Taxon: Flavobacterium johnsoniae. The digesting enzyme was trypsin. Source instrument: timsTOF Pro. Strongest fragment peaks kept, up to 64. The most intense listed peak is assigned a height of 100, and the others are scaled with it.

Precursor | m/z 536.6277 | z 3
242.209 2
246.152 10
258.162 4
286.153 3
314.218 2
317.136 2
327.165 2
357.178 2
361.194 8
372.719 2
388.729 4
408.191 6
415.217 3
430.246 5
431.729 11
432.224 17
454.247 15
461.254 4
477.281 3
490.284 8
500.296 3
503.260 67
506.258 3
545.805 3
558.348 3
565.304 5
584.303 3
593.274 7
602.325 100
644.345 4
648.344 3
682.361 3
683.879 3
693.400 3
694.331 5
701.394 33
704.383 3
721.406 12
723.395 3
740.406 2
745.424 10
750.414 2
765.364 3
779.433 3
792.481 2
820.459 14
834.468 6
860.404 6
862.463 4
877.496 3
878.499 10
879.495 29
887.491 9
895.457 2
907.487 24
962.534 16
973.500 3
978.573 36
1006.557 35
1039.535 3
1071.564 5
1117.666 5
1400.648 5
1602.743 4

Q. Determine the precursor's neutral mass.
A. 1606.861 Da, which is the difference m/z − 1.00728 multiplied by 3.

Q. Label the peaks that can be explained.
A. 246.152: y2 +AR; 432.224: y4 +AD; 503.260: y5 +A; 602.325: y6 +V; 701.394: y7 +V; 887.491: y8 +W; 314.218: b3 +KGK; 558.348: b5 +PF; 721.406: b6 +Y; 907.487: b7 +W; 454.247: b7^2+; 1006.557: b8 +V; 704.383: b6-NH3; 879.495: a7; 357.178: VAAD internal; 408.191: PFY internal; 430.246: GKPF internal

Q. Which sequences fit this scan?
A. KGKPFYWVVAADAR (confidence 99%)

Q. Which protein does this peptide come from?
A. Small ribosomal subunit protein bS16 (rpsP, A5FKD9), residues 13 to 26.

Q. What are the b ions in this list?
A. b3, b5, b6, b7 and b8.

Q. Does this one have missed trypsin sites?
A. 1, after K1.

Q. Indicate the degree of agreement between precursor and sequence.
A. A theoretical m/z of 536.6279 puts the error at -0.5 ppm.